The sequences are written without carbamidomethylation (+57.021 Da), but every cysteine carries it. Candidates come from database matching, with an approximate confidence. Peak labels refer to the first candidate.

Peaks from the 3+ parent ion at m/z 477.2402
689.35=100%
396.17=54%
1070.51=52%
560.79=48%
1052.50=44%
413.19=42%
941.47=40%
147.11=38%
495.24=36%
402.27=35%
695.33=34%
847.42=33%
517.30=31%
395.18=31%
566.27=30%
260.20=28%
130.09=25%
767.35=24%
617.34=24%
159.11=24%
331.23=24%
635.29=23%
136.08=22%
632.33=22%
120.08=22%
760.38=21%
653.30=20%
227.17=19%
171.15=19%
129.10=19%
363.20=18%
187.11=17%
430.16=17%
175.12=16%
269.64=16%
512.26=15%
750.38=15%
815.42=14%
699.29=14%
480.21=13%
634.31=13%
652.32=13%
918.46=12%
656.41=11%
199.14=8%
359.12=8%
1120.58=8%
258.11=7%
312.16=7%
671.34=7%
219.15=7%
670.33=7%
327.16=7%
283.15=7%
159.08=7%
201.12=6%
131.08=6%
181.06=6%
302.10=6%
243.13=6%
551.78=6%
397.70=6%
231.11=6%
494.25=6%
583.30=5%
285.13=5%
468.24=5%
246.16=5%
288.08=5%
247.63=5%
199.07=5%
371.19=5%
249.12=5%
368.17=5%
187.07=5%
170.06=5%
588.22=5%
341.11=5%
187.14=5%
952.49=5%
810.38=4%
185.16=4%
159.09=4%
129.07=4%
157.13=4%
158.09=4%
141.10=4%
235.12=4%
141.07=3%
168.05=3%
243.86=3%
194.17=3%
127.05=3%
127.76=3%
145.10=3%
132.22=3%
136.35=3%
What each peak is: 147.11 y1, 260.20 y2, 331.23 y3, 402.27 y4, 517.30 y5, 632.33 y6, 689.35 y7, 760.38 y8, 847.42 y9, 918.46 y10, 413.19 b3, 512.26 b4, 583.30 b5, 670.33 b6, 129.10 y1-H2O, 130.09 y1-NH3, 671.34 y7-H2O, 395.18 b3-H2O, 396.17 b3-NH3, 494.25 b4-H2O, 495.24 b4-NH3, 247.63 b4-H2O^2+, 566.27 b5-NH3, 283.15 b5-H2O^2+, 652.32 b6-H2O, 653.30 b6-NH3, 327.16 b6-NH3^2+, 129.07 int(AG), 131.08 int(AS-CO), 141.07 int(AS-H2O), 159.08 int(AS), 187.07 int(DA), 258.11 int(DAA), 285.13 int(FH), 288.08 int(GDD), 302.10 int(DDA), 359.12 int(AGDD), 371.19 int(DAAL), 120.08 imm F
Interpretation: QFHVASAGDDAALK
Probability: 0.99
PTMs: none | Molecular formula: C62H96N18O21 | Theoretical neutral mass: 1428.6997 Da | Share of listed intensity explained: 52% | Bonds covered: 11 of 13 | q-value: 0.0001

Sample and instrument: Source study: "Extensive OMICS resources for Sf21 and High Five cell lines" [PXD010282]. The study's record names Spodoptera frugiperda and Trichoplusia ni. Sample conditions: strain: High Five; material: cells; extract: tryptic peptides, high pH reversed-phase prefractionated; method: MaxQuant Andromeda peak list, HCD FTMS. Peptides were produced with trypsin as the protease. Where isotope peaks gave a fragment's charge, it was converted to its singly charged m/z.